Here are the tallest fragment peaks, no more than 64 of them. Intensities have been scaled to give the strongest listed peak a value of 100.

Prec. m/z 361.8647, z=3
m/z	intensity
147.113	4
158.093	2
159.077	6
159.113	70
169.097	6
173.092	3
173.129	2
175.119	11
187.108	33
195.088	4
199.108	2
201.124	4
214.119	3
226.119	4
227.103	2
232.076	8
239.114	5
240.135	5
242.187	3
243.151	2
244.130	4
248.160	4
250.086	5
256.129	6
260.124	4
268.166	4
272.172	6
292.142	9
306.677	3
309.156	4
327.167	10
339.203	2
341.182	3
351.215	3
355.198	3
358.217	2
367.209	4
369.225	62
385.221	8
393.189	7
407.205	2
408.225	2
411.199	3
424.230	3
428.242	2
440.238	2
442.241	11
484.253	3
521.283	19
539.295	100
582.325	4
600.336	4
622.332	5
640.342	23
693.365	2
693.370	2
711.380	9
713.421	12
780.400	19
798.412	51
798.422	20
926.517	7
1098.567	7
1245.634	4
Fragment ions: 147.113 = y1 +K; 248.160 = y2 +T; 385.221 = y3 +H; 442.241 = y4 +G; 539.295 = y5 +P; 640.342 = y6 +T; 711.380 = y7 +A; 798.412 = y8 +S; 187.108 = b2 +VS; 367.209 = y3-H2O; 424.230 = y4-H2O; 521.283 = y5-H2O; 622.332 = y6-H2O; 693.365 = y7-H2O; 780.400 = y8-H2O; 440.238 = y9-H2O++; 169.097 = b2-H2O; 268.166 = b3-H2O; 355.198 = b4-H2O; 159.113 = a2; 159.077 = int SA; 173.092 = int AT; 195.088 = int GH; 199.108 = int TP; 239.114 = int HT; 256.129 = int TPG; 260.124 = int SAT; 292.142 = int PGH; 327.167 = int ATPG; 393.189 = int TPGH
Likeliest peptide: VSVSATPGHTK
Match probability: 99%
Formula: C46H78N14O16 | Monoisotopic mass: 1082.5720 Da | Explained intensity: 67% | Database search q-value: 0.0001

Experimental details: Sample source (organism): Mus musculus. Desthiobiotinylated in vitro transcribed RNA probes on streptavidin beads incubated with differentiated CAD or N2a cell lysate; eluates TCA-precipitated, microwave-assisted trypsin digestion; nanoAcquity UPLC with Q Exactive, HCD; MaxQuant label-free. Sample conditions: material: RNA pull-down eluate from differentiated neuronal cell lysate; extract: desthiobiotinylated RNA affinity purification. Protease: trypsin. Source instrument: Q Exactive HF. Peaks come from MaxQuant's processed lists, in which most multiply charged fragments are given as 1+.